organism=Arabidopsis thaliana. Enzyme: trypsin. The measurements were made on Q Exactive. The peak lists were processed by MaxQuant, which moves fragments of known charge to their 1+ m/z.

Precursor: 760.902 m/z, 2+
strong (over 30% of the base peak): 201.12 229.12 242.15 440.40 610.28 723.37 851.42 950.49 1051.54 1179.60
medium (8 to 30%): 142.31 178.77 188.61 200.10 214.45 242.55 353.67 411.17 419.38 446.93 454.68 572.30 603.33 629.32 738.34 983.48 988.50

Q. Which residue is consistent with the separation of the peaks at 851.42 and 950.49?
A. Gap 99.07: valine (V), residue mass 99.07.

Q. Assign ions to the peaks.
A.
y5 610.28
y6 723.37
y7 851.42
y8 950.49
y9 1051.54
y10 1179.60
b2 229.12
y6-NH3 2+ 353.67
a2 201.12
int(LQ) 242.15

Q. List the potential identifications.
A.
* DILQTVQLNDYAK, probability 99%

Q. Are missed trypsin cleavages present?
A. It has none.

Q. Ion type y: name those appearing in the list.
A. y5, y6, y7, y8, y9 and y10.

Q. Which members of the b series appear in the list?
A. b2.

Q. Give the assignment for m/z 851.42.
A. Identity of m/z 851.42: y7 - the last 7 residues (QLNDYAK), charge 1+.